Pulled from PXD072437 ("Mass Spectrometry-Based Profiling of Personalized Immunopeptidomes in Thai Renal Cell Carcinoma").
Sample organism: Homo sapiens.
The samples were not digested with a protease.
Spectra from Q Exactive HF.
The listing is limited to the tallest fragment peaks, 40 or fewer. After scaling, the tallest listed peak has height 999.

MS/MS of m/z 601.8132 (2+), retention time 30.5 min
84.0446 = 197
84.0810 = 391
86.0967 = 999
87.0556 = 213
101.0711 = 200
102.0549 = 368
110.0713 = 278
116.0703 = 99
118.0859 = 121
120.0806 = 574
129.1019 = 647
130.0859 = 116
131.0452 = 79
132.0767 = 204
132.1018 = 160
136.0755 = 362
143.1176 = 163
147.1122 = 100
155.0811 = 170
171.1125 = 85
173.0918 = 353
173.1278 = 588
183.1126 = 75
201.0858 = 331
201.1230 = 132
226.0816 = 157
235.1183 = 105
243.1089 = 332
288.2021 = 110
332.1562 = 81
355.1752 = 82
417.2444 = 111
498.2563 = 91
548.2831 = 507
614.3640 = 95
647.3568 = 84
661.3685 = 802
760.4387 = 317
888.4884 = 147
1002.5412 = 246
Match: AENQVLMERL, confident, 99%
PTMs: none | Chemical formula: C50H87N15O17S | Calculated mass: 1201.6125 Da | Precursor error: -0.5 ppm | Share of listed intensity explained: 49% | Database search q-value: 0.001 | From protein: Protein Hook homolog 3 (HOOK3, Q86VS8) | Protein positions: 218-227 | Precursor neutral mass: 1201.612 Da
Ion assignments: y1 132.1018 | y2 288.2021 | y3 417.2444 | y4 548.2831 | y5 661.3685 | y6 760.4387 | y7 888.4884 | y8 1002.5412 | b2 201.0858 | a2 173.0918 | E-H2O immonium 84.0446 | L/I immonium 86.0967 | N immonium 87.0556 | Q immonium 101.0711 | E immonium 102.0549